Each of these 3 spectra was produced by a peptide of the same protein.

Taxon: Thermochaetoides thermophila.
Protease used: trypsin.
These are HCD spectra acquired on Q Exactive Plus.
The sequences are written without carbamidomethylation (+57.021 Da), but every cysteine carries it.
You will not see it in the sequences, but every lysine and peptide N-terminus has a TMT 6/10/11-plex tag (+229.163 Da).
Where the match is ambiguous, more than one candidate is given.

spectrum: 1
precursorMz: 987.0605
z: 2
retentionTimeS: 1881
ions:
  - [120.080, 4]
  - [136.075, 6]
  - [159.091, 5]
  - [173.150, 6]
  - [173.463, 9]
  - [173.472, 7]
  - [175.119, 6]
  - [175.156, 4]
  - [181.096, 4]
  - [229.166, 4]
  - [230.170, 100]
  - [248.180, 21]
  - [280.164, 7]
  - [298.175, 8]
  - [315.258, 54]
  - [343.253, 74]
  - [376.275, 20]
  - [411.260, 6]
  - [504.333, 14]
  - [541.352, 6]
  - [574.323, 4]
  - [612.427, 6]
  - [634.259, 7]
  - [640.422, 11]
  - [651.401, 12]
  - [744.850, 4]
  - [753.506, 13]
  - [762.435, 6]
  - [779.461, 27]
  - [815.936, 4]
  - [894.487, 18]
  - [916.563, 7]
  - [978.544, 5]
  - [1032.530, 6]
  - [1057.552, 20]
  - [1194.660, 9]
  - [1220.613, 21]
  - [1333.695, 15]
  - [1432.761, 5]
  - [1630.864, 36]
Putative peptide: IPTVLYYDQFQK
Conf.: high
Peak annotations: 376.275 is y1 +K, 504.333 is y2 +Q, 651.401 is y3 +F, 779.461 is y4 +Q, 894.487 is y5 +D, 1057.552 is y6 +Y, 1220.613 is y7 +Y, 1333.695 is y8 +L, 1432.761 is y9 +V, 1630.864 is y11 +PT, 815.936 is y11^2+, 343.253 is b1 +I, 541.352 is b3 +PT, 640.422 is b4 +V, 753.506 is b5 +L, 916.563 is b6 +Y, 1194.660 is b8 +YD, 762.435 is y4-NH3, 315.258 is a1, 612.427 is a4, 978.544 is precursor-NH3^2+, 280.164 is internal PTV-H2O, 298.175 is internal PTV, 411.260 is internal PTVL, 574.323 is internal PTVLY, 120.080 is immonium F, 136.075 is immonium Y, 230.170 is tag ion

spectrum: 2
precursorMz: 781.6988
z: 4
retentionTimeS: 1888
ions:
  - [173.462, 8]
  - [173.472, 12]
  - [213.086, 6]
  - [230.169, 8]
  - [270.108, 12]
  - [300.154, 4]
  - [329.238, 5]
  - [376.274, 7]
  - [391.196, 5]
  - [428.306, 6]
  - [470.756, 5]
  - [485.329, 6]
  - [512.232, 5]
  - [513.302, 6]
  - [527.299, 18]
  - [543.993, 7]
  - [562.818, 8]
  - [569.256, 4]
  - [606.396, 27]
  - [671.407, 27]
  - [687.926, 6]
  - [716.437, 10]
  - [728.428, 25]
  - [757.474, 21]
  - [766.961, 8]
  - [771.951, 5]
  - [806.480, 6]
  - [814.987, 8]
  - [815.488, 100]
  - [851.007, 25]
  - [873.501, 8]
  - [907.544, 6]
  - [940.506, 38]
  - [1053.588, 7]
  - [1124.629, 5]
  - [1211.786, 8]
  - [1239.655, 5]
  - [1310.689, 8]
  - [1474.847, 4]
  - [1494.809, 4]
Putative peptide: VVGWGPDIADALAPTGYPKPGVQK
Conf.: high
Peak annotations: 376.274 is y1 +K, 757.474 is y5, 1211.786 is y7 +PK, 606.396 is y7^2+, 687.926 is y8^2+ +Y, 716.437 is y9^2+ +G, 766.961 is y10^2+ +T, 815.488 is y11^2+ +P, 543.993 is y11^3+, 851.007 is y12^2+ +A, 907.544 is y13^2+ +L, 329.238 is b1 +V, 428.306 is b2 +V, 485.329 is b3 +G, 671.407 is b4 +W, 728.428 is b5 +G, 940.506 is b7 +PD, 1053.588 is b8 +I, 1124.629 is b9 +A, 1239.655 is b10 +D, 1310.689 is b11 +A, 1494.809 is b13 +LA, 806.480 is y11-H2O^2+, 213.086 is internal PD, 270.108 is internal GPD, 300.154 is internal DIA, 512.232 is internal PDIAD, 873.501 is internal PTGYPK, 230.169 is tag ion

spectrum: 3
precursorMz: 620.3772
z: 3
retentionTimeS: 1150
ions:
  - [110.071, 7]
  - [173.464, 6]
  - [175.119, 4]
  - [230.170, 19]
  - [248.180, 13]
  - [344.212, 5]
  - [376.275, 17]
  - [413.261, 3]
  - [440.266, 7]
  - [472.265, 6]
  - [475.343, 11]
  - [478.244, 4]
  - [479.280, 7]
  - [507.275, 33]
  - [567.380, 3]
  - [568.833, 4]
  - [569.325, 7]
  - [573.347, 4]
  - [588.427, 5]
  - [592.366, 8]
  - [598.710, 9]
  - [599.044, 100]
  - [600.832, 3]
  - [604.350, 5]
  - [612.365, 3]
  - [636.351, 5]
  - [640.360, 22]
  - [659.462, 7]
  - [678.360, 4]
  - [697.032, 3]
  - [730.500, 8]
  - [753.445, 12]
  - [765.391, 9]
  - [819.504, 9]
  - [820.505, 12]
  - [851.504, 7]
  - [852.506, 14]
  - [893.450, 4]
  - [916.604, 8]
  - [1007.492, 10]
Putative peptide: VVRPM(+15.99)DSVAAIVK
Conf.: high
Peak annotations: 376.275 is y1 +K, 475.343 is y2 +V, 588.427 is y3 +I, 659.462 is y4 +A, 730.500 is y5 +A, 916.604 is y7 +SV, 472.265 is b6^2+, 600.832 is b9^2+ +SVA, 636.351 is b10^2+ +A, 567.380 is b3-NH3, 599.044 is precursor-CH4SO^3+, 230.170 is tag ion

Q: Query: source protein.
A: Uncharacterized protein (CTHT_0014990, G0S1V7, Chaetomium thermophilum).

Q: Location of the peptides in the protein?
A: IPTVLYYDQFQK (251-262), VVGWGPDIADALAPTGYPKPGVQK (263-286), VVRPMDSVAAIVK (591-603).

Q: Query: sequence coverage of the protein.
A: Out of 773 residues, 49; that is 6%.